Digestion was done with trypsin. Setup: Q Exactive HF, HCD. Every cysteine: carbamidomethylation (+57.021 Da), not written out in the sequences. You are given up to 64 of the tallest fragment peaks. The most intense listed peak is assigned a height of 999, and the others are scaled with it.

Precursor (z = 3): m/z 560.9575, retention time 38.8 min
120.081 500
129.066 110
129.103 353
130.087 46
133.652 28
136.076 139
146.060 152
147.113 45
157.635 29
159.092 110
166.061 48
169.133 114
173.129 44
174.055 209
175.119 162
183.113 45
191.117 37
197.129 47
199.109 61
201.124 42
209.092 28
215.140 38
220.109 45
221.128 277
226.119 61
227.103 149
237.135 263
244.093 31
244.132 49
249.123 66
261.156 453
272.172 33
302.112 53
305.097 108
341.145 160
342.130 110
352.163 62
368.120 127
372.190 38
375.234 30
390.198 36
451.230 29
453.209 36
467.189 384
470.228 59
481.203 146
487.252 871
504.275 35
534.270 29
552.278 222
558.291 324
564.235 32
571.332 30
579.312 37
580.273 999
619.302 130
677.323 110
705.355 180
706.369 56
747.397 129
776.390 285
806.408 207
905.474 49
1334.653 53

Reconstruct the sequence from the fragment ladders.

Taking the precursor at m/z 560.9575 with its charge of 3+, we get a neutral mass of 1679.851 Da.

y fragments, read from the C-terminus, starting with one water and one proton (19.018):
y1 147.113: +128.095 = K
y2 261.156: +114.043 = N
y3 390.198: +129.042 = E
y4 487.252: +97.054 = P
y5 558.291: +71.039 = A
y6 705.355: +147.064 = F
y7 806.408: +101.053 = T
y8 905.474: +99.066 = V
Spacing between the final y ion and MH+: 775.38 = a gap, not read here

For the b series, read from the N-terminus and start from a proton (1.007):
b2 237.135: +236.128 = a gap (could be H + V, in either order)
b3 352.163: +115.028 = D
b4 467.189: +115.026 = D
b5 580.273: +113.084 = L/I
b6 677.323: +97.050 = P
b7 776.390: +99.067 = V

Reading, N- to C-terminus: [gap 236.128]DDLPVVTFAPENK (unresolved stretches are given as masses). Any L could be I.

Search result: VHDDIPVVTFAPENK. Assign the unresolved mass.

The gap of 236.128 is VH, calculated 236.127.
The whole peptide comes to 1679.852 Da, against 1679.851 measured.

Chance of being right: 99%
Ions assigned:
147.113	y(1)
261.156	y(2)
390.198	y(3)
487.252	y(4)
244.132	y(4)^2+
558.291	y(5)
705.355	y(6)
806.408	y(7)
905.474	y(8)
237.135	b(2)
352.163	b(3)
467.189	b(4)
580.273	b(5)
677.323	b(6)
776.390	b(7)
129.103	y(1)-H2O
130.087	y(1)-NH3
372.190	y(3)-H2O
470.228	y(4)-NH3
552.278	a(5)
169.133	int(PV-CO)
173.129	int(VT-CO)
183.113	int(VT-H2O)
197.129	int(PV)
199.109	int(PE-CO)
201.124	int(VT)
209.092	int(PE-H2O)
221.128	int(TF-CO)
227.103	int(PE)
244.093	int(EN)
249.123	int(TF)
341.145	int(PEN)
368.120	int(HDD)
481.203	int(HDDI)
120.081	Imm-F